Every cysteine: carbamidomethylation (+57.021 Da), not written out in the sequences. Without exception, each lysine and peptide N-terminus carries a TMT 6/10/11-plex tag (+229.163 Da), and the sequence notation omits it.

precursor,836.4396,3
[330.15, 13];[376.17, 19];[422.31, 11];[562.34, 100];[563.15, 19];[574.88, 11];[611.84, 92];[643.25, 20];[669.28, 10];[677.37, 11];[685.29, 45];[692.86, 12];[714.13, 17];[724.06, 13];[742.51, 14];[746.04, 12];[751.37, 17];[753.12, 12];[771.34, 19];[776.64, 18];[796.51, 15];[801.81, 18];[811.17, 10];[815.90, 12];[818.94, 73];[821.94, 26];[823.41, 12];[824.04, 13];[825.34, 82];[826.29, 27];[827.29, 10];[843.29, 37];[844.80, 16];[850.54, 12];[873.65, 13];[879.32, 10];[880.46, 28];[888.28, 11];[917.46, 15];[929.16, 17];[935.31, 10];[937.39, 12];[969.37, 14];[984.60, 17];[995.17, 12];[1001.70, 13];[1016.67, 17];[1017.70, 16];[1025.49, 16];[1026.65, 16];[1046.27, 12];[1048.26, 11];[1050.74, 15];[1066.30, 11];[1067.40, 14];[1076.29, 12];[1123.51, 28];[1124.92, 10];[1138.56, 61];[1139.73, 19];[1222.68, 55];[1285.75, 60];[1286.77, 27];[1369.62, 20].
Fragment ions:
843.29 → y7
422.31 → y7^2
1025.49 → y9 +S(-18.01)L
1138.56 → y10 +L
1285.75 → y11 +F
643.25 → y11^2
692.86 → y12^2 +V
751.37 → b5
880.46 → b6 +E
1123.51 → b8 +NE
562.34 → b8^2
1222.68 → b9 +V
611.84 → b9^2
1369.62 → b10 +F
685.29 → b10^2
776.64 → b12^2 +LS(-18.01)
825.34 → y7-H2O
824.04 → b13-H2O^2
826.29 → y7-H2O iso1
1139.73 → y10 iso1
1286.77 → y11 iso1
Likeliest peptide: GMYGIENEVFLS(-18.01)LPCILNAR
Match confidence: weak, 40%

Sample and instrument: Organism(s): Homo sapiens. Sample conditions: material: cell line lysate. The protein sample was treated with trypsin for digestion. Instrument: Orbitrap Fusion, CID. The fragment scans are low resolution (about ±0.5 m/z).